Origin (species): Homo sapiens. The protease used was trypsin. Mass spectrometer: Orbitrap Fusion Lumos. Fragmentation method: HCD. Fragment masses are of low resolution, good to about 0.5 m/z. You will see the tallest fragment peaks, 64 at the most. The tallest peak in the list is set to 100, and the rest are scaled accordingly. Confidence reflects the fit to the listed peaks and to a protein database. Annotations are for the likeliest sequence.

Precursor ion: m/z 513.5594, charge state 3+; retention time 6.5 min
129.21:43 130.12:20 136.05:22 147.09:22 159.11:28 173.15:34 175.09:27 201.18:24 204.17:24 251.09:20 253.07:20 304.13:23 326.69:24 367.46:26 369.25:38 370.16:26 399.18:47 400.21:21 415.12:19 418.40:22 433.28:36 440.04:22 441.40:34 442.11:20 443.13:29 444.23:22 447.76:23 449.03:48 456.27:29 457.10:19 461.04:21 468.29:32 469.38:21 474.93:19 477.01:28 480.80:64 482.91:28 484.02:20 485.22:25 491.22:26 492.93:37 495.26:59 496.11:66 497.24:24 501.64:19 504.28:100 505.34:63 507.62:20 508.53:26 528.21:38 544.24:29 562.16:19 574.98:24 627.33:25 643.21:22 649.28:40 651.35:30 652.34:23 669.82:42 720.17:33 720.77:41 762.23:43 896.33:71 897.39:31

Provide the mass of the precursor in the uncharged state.
1537.656 Da, calculated as (m/z − 1.00728) × 3.

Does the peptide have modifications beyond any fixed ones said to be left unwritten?
No reportable modification.

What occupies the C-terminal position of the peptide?
It is arginine (R).

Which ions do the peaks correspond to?
y1 +R 175.09
y3 +HS 399.18
y5 +VE 627.33
y8 +PGD 896.33
y8²⁺ 449.03
y10²⁺ +HD 574.98
y12²⁺ +SC 669.82
y13²⁺ +T 720.77
y13³⁺ 480.80
b2 +VT 201.18
b6 643.21
b9-H2O²⁺ 447.76
a2 173.15
y4 or b5 528.21
precursor-H2O³⁺ 507.62
y8 13C 897.39

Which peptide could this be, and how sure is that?
VTSCHDPGDVEHSR
Conf.: 99%
Alternative assignments: none in contention

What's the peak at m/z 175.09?
The peak at m/z 175.09 is y1: the last residue (R), charge 1+.

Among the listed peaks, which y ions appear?
y1, y3, y5, y8, y10, y12 and y13.

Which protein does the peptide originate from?
Seizure protein 6 homolog (SEZ6, Q53EL9), residues 768 to 781.

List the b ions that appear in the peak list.
b2 and b6.